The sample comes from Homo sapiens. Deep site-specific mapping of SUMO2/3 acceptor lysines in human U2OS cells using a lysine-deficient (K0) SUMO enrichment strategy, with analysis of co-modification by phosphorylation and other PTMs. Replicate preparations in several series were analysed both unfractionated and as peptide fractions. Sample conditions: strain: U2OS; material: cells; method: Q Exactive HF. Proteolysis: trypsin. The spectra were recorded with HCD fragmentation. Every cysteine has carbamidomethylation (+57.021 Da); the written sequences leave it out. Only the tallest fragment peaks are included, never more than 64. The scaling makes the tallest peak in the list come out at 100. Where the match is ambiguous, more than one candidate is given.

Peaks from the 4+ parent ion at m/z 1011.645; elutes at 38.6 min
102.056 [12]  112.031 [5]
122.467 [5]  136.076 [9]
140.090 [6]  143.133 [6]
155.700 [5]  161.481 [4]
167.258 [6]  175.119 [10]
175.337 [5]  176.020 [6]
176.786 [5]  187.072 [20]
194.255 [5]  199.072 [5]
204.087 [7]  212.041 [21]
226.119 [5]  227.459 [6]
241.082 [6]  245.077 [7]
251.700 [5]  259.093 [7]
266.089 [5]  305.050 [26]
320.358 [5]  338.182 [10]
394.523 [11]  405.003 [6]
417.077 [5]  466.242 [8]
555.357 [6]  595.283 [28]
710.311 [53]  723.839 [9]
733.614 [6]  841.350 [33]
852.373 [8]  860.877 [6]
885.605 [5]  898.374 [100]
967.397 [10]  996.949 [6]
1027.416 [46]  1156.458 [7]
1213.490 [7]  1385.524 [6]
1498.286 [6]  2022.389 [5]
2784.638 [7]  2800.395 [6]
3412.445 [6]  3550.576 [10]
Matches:
1) TSPGTSSAYTSDSPGSYHNEEDEEEDGGEEGMDEQYR with an M+1 precursor | high, 85%
2) other | very low, 15%
Chemical formula: C162H232N44O76S
Calculated monoisotopic mass: 4041.5362 Da
From protein: Nucleus accumbens-associated protein 1 (NACC1, Q96RE7)
Observed mass: 4042.551 Da (M+1 peak)
Peak labels:
102.056 [12][imm(E)]  112.031 [5][none]
122.467 [5][none]  136.076 [9][imm(Y)]
140.090 [6][none]  143.133 [6][none]
155.700 [5][none]  161.481 [4][none]
167.258 [6][none]  175.119 [10][y1]
175.337 [5][none]  176.020 [6][none]
176.786 [5][none]  187.072 [20][GE internal]
194.255 [5][none]  199.072 [5][none]
204.087 [7][none]  212.041 [21][none]
226.119 [5][none]  227.459 [6][none]
241.082 [6][EE-H2O internal]  245.077 [7][ED internal]
251.700 [5][none]  259.093 [7][EE internal]
266.089 [5][none]  305.050 [26][none]
320.358 [5][none]  338.182 [10][y2]
394.523 [11][none]  405.003 [6][none]
417.077 [5][none]  466.242 [8][y3]
555.357 [6][none]  595.283 [28][y4]
710.311 [53][y5]  723.839 [9][none]
733.614 [6][none]  841.350 [33][y6]
852.373 [8][b9]  860.877 [6][none]
885.605 [5][none]  898.374 [100][y7]
967.397 [10][none]  996.949 [6][none]
1027.416 [46][y8]  1156.458 [7][y9]
1213.490 [7][y10]  1385.524 [6][y12]
1498.286 [6][none]  2022.389 [5][none]
2784.638 [7][none]  2800.395 [6][none]
3412.445 [6][none]  3550.576 [10][none]